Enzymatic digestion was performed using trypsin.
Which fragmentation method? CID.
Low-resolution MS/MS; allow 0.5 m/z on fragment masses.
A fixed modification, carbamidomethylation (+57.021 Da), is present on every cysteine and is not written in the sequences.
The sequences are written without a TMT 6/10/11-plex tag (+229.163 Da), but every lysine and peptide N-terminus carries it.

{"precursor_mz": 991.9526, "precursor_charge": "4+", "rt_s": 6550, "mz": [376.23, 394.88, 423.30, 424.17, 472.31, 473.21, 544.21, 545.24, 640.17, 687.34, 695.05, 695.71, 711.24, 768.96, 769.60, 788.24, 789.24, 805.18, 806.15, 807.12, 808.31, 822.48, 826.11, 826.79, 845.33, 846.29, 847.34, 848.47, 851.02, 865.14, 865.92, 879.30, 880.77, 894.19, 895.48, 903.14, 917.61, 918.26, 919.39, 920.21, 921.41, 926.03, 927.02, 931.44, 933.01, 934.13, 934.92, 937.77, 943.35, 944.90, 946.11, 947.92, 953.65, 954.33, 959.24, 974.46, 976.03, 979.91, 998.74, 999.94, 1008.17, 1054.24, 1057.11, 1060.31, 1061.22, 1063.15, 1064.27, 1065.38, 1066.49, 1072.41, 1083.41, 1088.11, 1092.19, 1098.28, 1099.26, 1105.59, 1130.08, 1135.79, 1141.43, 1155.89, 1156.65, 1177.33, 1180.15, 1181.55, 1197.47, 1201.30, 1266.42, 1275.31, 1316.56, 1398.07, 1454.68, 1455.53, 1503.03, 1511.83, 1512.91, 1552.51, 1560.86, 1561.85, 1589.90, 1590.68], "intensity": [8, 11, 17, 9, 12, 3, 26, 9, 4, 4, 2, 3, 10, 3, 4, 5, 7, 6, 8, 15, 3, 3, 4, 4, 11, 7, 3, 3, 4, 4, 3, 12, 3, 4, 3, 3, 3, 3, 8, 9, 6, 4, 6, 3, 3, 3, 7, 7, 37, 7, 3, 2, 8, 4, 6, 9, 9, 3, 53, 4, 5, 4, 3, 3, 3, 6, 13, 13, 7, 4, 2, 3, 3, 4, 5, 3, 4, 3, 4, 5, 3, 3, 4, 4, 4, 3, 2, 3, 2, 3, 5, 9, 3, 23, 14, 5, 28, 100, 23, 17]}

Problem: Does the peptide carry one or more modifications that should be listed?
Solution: Yes. To be listed: phosphorylation on S19 and oxidation on M29.

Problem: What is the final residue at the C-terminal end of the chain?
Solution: Lysine (K).

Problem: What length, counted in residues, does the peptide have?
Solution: Number of residues: 32.

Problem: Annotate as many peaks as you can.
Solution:
376.23  y1+ +K
394.88  y5++
845.33  y6+ +G
423.30  y6++
687.34  b4+
998.74  b16++
1454.68  b24++
1560.86  b26++ +IV
1511.83  b26-H3PO4++
544.21  y3+ or a3+
846.29  y6+ 13C

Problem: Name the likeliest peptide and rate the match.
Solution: GREDPGQVSSFFNSEEAES[Phospho]GEDEDIVGPM[Oxidation]PAK
Probability correct: 90%
Lower-ranked matches: GREDPGQVSSFFNS[Phospho]EEAESGEDEDIVGPM[Oxidation]PAK [5%]
Too few site-determining ions to place the modification firmly.

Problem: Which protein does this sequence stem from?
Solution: GPALPP motifs-containing protein 1 (Gpalpp1, Q69ZC8), residues 128 to 159.

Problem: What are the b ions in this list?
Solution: b4, b16, b24 and b26.

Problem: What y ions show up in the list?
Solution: y1, y5 and y6.

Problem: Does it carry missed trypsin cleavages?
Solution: The enzyme failed to cut after R2, giving a count of 1.